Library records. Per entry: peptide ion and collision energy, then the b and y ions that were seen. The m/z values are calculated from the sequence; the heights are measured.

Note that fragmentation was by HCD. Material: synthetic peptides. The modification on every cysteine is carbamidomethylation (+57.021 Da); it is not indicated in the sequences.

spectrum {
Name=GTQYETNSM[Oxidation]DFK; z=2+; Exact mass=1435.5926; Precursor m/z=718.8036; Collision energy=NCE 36
147.1128;0.329 = y1
159.0764;0.233 = b2
287.1350;0.288 = b3
294.1812;1.000 = y2
409.2082;0.370 = y3
450.1983;0.110 = b4
556.2436;0.205 = y4
643.2756;0.438 = y5
757.3185;0.343 = y6
858.3662;0.658 = y7
987.4088;0.384 = y8
1150.4722;0.315 = y9
}

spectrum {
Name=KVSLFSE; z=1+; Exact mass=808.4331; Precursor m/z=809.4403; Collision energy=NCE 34
148.0604;0.155 = y1
228.1707;0.298 = b2
235.0925;0.429 = y2
315.2027;0.572 = b3
382.1609;0.858 = y3
428.2867;0.881 = b4
495.2449;0.060 = y4
575.3552;1.000 = b5
582.2770;0.191 = y5
662.3872;0.333 = b6
}

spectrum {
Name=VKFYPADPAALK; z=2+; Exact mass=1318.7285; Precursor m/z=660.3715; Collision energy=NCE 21
147.1128;0.030 = y1
228.1707;0.470 = b2
260.1969;0.030 = y2
375.2391;0.170 = b3
391.7240;0.020 = y8^2
499.3239;0.470 = y5
538.3024;0.310 = b4
610.8373;0.170 = y11^2
635.3552;0.030 = b5
685.3879;0.020 = y7
782.4407;0.920 = y8
821.4192;0.430 = b7
945.5040;0.410 = y9
1060.5463;0.070 = b10
1092.5724;1.000 = y10
1173.6302;0.030 = b11
}

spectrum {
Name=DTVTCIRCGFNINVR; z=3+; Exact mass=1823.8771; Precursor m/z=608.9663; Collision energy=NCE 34
175.1190;0.300 = y1
217.0819;0.220 = b2
274.1874;0.020 = y2
316.1503;0.020 = b3
388.2303;0.040 = y3
417.1980;0.020 = b4
501.3144;0.040 = y4
568.2931;0.110 = y9^2
615.3573;0.050 = y5
624.8351;0.130 = y10^2
704.8505;0.340 = y11^2
755.3743;1.000 = y12^2
762.4257;0.010 = y6
804.9085;0.440 = y13^2
819.4471;0.030 = y7
979.4778;0.030 = y8
}

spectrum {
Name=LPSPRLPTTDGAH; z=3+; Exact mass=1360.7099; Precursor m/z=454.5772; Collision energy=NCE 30
156.0768;0.630 = y1
211.1441;0.110 = b2
227.1139;0.040 = y2
276.1686;0.020 = b5^2
284.1353;0.170 = y3
298.1761;0.020 = b3
349.6588;0.020 = y7^2
399.1623;0.060 = y4
484.2514;0.030 = y9^2
500.2100;0.060 = y5
532.7778;0.850 = y10^2
539.7982;0.010 = b10^2
551.3300;0.040 = b5
576.2938;0.940 = y11^2
601.2576;0.030 = y6
624.8202;1.000 = y12^2
1064.5483;0.020 = y10
}

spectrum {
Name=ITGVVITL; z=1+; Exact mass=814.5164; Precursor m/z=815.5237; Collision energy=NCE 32
215.1390;0.340 = b2
233.1496;0.290 = y2
272.1605;0.220 = b3
346.2336;0.050 = y3
371.2289;0.880 = b4
445.3021;0.030 = y4
470.2973;1.000 = b5
583.3813;0.150 = b6
684.4291;0.040 = b7
}

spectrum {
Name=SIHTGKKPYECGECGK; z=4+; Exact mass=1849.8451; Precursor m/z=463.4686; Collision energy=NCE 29
147.1128;0.120 = y1
182.5861;0.040 = y3^2
201.1234;0.120 = b2
204.1343;0.130 = y2
338.1823;0.180 = b3
355.6335;0.140 = y6^2
364.1649;0.550 = y3
376.7243;0.050 = b7^2
381.2049;0.090 = b10^3
434.5484;0.110 = b11^3
439.2299;0.070 = b4
453.5556;0.050 = b12^3
493.2075;0.210 = y4
496.5698;0.050 = b13^3
505.2307;0.080 = y13^3
506.7823;0.070 = b9^2
550.2290;0.780 = y5
550.9169;1.000 = y14^3
571.3036;0.220 = b10^2
588.6116;0.120 = y15^3
614.2603;0.040 = y10^2
651.3190;0.050 = b11^2
679.8297;0.110 = b12^2
706.8185;0.080 = y12^2
710.2596;0.330 = y6
744.3510;0.100 = b13^2
752.4413;0.030 = b7
757.3423;0.110 = y13^2
839.3022;0.020 = y7
1002.3655;0.030 = y8
1099.4183;0.060 = y9
}

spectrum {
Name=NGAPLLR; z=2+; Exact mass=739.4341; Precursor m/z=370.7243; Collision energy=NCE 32
172.0717;0.280 = b2
175.1190;0.670 = y1
243.1088;0.130 = b3
249.6736;0.300 = y4^2
288.2030;0.110 = y2
401.2871;0.210 = y3
498.3398;1.000 = y4
569.3770;0.070 = y5
626.3984;0.140 = y6
}

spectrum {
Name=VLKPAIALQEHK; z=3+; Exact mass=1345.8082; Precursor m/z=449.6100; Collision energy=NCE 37
147.1128;0.280 = y1
213.1598;0.180 = b2
284.1717;1.000 = y2
363.2007;0.070 = y6^2
413.2143;0.270 = y3
503.7876;0.220 = y9^2
509.3446;0.270 = b5
541.2729;0.400 = y4
622.4286;0.180 = b6
654.3569;0.580 = y5
693.4658;0.080 = b7
725.3940;0.840 = y6
838.4781;0.400 = y7
909.5153;0.350 = y8
1006.5680;0.420 = y9
}

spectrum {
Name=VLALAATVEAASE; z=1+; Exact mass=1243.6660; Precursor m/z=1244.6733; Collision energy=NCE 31
213.1598;0.167 = b2
235.0925;0.167 = y2
284.1969;1.000 = b3
397.2809;0.296 = b4
468.3181;0.648 = b5
539.3552;0.574 = b6
640.4028;0.574 = b7
739.4713;0.204 = b8
868.5139;0.259 = b9
939.5510;0.352 = b10
}

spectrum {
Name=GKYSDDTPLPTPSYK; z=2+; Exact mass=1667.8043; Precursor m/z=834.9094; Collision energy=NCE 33
147.1128;0.170 = y1
186.1237;0.550 = b2
310.1761;0.160 = y2
349.1870;0.360 = b3
397.2082;0.070 = y3
436.2191;0.050 = b4
494.2609;1.000 = y4
551.2460;0.140 = b5
595.3086;0.060 = y5
666.2729;0.060 = b6
692.3614;0.900 = y6
767.3206;0.140 = b7
805.4454;0.070 = y7
806.3987;0.040 = y14^2
902.4982;0.680 = y8
977.4575;0.190 = b9
1003.5459;0.280 = y9
1118.5729;0.140 = y10
1175.5579;0.050 = b11
1233.5997;0.070 = y11
1320.6318;0.370 = y12
1483.6951;0.160 = y13
}

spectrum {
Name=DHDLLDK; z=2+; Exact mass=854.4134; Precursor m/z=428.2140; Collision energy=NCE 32
147.1128;0.520 = y1
253.0931;1.000 = b2
262.1397;0.500 = y2
368.1201;0.760 = b3
370.7005;0.430 = y6^2
375.2238;0.160 = y3
481.2041;0.510 = b4
488.3079;0.150 = y4
594.2882;0.200 = b5
603.3348;0.420 = y5
709.3151;0.110 = b6
740.3937;0.010 = y6
}